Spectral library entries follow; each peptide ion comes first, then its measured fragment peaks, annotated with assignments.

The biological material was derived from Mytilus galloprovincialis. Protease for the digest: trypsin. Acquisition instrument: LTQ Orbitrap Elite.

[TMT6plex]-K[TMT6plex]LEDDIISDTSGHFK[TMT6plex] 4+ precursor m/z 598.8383
peak 102.235 26
peak 103.054 41
peak 110.071 999 "imm H"
peak 110.340 24
peak 111.082 36
peak 116.965 26
peak 117.940 27
peak 120.081 84 "imm F"
peak 120.224 39
peak 124.496 29
peak 136.076 53
peak 140.850 27
peak 141.660 28
peak 145.632 26
peak 148.152 38
peak 148.982 27
peak 163.937 29
peak 166.674 29
peak 167.093 90
peak 171.077 51
peak 175.119 42
peak 177.732 34
peak 188.159 49
peak 191.346 28
peak 195.088 60
peak 199.072 31
peak 203.067 40
peak 203.238 25
peak 203.509 27
peak 230.170 269 "cleaved tag"
peak 233.611 30
peak 245.605 30
peak 252.338 33
peak 253.241 396
peak 254.422 44
peak 255.248 71
peak 257.139 30
peak 257.255 489
peak 259.106 34
peak 259.262 41
peak 259.274 529
peak 261.268 746
peak 271.913 32
peak 318.734 31
peak 333.469 30
peak 342.153 42 "internal-GHF"
peak 345.320 35
peak 350.784 37
peak 367.904 35
peak 376.275 407 "y1"
peak 382.497 37
peak 446.359 45
peak 469.278 35
peak 475.799 54
peak 499.616 39
peak 510.924 34
peak 523.344 925 "y2"
peak 530.809 74
peak 568.114 36
peak 569.764 35
peak 576.888 38
peak 628.499 36
peak 629.639 41
peak 645.585 39
peak 656.294 37
peak 660.404 124 "y3"
peak 667.920 40
peak 684.447 37
peak 717.427 43 "y4"
peak 744.418 39 "b9++"
peak 760.580 42
peak 760.954 39
peak 790.849 60
peak 804.459 120 "y5"
peak 814.439 60
peak 830.721 56
peak 864.754 40
peak 873.670 44
peak 901.484 54
peak 902.479 120
peak 905.502 62 "y6"
peak 910.986 41
peak 929.013 48
peak 966.803 49
peak 982.307 65
peak 1039.599 47
peak 1059.602 128 "b5"
peak 1107.560 92 "y8"
peak 1152.700 49
peak 1165.073 50
peak 1172.684 122 "b6"
peak 1195.110 57
peak 1197.284 56
peak 1228.494 56
peak 1237.260 57
peak 1319.725 52
peak 1518.265 61
peak 1733.957 70
peak 1774.390 72
Est. probability: 0.99

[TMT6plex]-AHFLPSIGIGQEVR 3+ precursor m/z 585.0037
peak 101.071 16 "imm Q"
peak 102.055 16 "imm E"
peak 110.071 150 "imm H"
peak 116.071 16
peak 120.081 588 "imm F"
peak 136.075 43
peak 143.118 47 "internal-IG-CO"
peak 157.097 90 "internal-PS-CO"
peak 167.081 64 "internal-PS-H2O"
peak 171.113 17 "internal-IG"
peak 173.128 19 "internal-SI-CO"
peak 175.119 86 "y1"
peak 185.092 121 "internal-PS"
peak 186.088 24 "internal-GQ"
peak 188.160 27
peak 201.124 22 "internal-SI"
peak 202.886 12
peak 230.170 237 "cleaved tag"
peak 248.181 22
peak 253.242 199
peak 257.161 29 "y2-NH3"
peak 257.255 281
peak 258.145 21 "internal-SIG"
peak 259.274 259
peak 271.763 14
peak 273.213 37 "a1"
peak 274.187 87 "y2"
peak 275.644 11
peak 280.166 29
peak 301.207 199 "b1"
peak 315.130 56 "internal-GQE"
peak 315.178 30
peak 317.201 17
peak 343.255 18
peak 346.443 11
peak 349.092 12
peak 352.082 11
peak 355.199 34 "internal-PSIG"
peak 363.736 12
peak 363.800 12
peak 368.193 21
peak 369.178 17
peak 376.276 47
peak 403.229 15 "y3"
peak 410.272 158 "a2"
peak 436.812 11
peak 437.263 13
peak 438.266 999 "b2"
peak 440.289 13
peak 442.297 12
peak 450.256 19
peak 472.273 19
peak 475.260 33
peak 482.093 15
peak 486.378 13
peak 494.284 19
peak 504.307 14
peak 513.155 12
peak 531.289 19 "y4"
peak 542.323 14
peak 554.260 13
peak 557.338 176 "a3"
peak 563.339 33
peak 571.285 19 "y5-NH3"
peak 587.331 24
peak 588.309 231 "y5"
peak 589.922 13
peak 632.926 19
peak 657.449 20
peak 670.424 83 "a4"
peak 698.418 282 "b4"
peak 701.391 97 "y6"
peak 723.376 15
peak 741.386 43 "y7-NH3"
peak 754.311 18
peak 758.415 507 "y7"
peak 766.000 13
peak 778.249 21
peak 791.458 29
peak 815.434 20
peak 848.469 27
peak 864.492 14 "b6-H2O"
peak 871.502 168 "y8"
peak 882.507 19 "b6"
peak 940.525 20 "y9-H2O"
peak 953.073 15
peak 958.531 333 "y9"
peak 966.651 15
peak 968.524 21
peak 995.584 15 "b7"
peak 1037.565 24 "y10-H2O"
peak 1048.926 16
peak 1053.683 17
peak 1055.582 539 "y10"
peak 1135.125 17
peak 1278.545 23
peak 1418.139 18
peak 1462.838 19
peak 1566.181 18
peak 1730.685 21
Est. probability: 0.99